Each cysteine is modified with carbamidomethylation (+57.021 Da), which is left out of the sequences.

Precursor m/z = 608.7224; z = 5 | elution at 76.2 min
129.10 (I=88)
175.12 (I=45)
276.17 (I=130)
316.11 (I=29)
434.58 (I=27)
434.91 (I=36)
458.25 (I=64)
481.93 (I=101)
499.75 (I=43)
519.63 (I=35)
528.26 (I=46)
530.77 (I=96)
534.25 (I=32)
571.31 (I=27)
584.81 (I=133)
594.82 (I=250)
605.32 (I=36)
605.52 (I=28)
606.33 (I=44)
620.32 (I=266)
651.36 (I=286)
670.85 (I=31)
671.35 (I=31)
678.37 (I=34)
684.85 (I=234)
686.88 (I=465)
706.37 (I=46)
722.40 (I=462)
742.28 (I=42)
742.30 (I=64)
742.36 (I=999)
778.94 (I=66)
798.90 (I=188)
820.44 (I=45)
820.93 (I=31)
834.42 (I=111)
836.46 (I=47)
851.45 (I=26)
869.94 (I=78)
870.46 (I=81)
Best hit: DRVQVERDGLAEDLAALKQRLEEETR (prob. 99%)
Modified residues: none | Monoisotopic mass: 3038.5745 Da | Matched intensity: 89% | From protein: Peripherin (PRPH, P41219)
Peak assignments:
ion	m/z
b13^2	742.36
y11^2	686.88
y12^2	722.40
y10^2	651.36
b11^2	620.32
y9^2	594.82
b12^2	684.85
b14^2	798.90
b10^2	584.81
y2	276.17
b15^2	834.42
y12^3	481.93
y8^2	530.77
b16^2	869.94
y13^2	778.94
y11^3	458.25
y14^2	836.46
b9^2	528.26
y1	175.12
b8^2	499.75
y10^3 M+1	434.91
p-17^5	605.32
y13^3	519.63
y11-17^2	678.37
y4	534.25
internal AED	316.11
p-17^5 M+1	605.52
y10^3	434.58

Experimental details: Origin (species): Homo sapiens. The sample was digested using trypsin. Peptides were fragmented with HCD.